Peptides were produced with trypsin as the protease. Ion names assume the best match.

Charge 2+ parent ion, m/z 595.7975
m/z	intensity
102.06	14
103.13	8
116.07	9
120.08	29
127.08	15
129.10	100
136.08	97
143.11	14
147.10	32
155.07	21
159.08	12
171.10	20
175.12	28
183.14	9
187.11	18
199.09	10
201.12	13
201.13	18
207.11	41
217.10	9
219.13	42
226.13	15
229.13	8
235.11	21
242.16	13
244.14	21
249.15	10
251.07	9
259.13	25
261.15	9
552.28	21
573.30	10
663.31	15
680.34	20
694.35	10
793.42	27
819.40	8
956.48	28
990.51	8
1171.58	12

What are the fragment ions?
136.08: Y immonium
207.11: a2
956.48: y7
793.42: y6
235.11: b2
552.28: y4
680.34: y5
663.31: y5-NH3
261.15: y2
217.10: b2-H2O

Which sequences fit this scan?
1. AYYLQYQNK: 0.99

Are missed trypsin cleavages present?
No missed sites.